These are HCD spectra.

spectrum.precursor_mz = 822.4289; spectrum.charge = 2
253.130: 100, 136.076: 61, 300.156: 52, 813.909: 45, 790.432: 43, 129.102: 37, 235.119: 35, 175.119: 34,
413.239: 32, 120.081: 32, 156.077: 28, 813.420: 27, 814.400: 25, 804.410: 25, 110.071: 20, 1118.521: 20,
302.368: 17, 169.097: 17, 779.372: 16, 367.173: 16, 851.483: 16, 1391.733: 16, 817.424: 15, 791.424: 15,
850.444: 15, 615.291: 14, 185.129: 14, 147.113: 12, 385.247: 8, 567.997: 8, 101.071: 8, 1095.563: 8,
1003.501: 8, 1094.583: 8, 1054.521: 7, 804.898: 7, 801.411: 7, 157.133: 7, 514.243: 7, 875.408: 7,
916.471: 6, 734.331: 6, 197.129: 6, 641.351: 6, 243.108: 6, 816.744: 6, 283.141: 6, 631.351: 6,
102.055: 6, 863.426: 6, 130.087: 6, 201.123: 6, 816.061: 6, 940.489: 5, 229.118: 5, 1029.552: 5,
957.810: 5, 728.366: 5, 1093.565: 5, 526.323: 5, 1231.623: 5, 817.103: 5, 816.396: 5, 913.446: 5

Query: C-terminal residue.
Residue: histidine (H).

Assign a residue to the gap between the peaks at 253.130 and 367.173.
The gap amounts to 114.043; the matching residue is asparagine (N) at residue mass 114.043.

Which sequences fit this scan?
ALDLLDKM[Oxidation]LTFNPH (0.99)

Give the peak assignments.
y2 at 253.13; b3 at 300.16; parent-NH3++ at 813.91; parent-CH4SO++ at 790.43; y2-H2O at 235.12; b4 at 413.24; immonium F at 120.08; y1 at 156.08; parent-H2O++ at 813.42; immonium H at 110.07; y9 at 1118.52; y3 at 367.17; b12 at 1391.73; y5 at 615.29; b2 at 185.13; a4 at 385.25; y8 at 1003.50; a2 at 157.13; y4 at 514.24; y7 at 875.41; b8 at 916.47; b6 at 641.35; internal LD-CO at 201.12; internal LD at 229.12; b9 at 1029.55; y6 at 728.37; b5 at 526.32; y10 at 1231.62

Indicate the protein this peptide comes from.
Mitogen-activated protein kinase 1 (MAPK1, P28482), residues 286 to 299.

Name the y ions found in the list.
y1, y2, y3, y4, y5, y6, y7, y8, y9 and y10.

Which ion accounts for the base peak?
m/z: 253.130 | Ion: y2 | Description: the last 2 residues (PH), charge 1+

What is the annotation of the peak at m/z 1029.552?
The ion b9 accounts for m/z 1029.552: the first 9 residues (ALDLLDKML), charge 1+.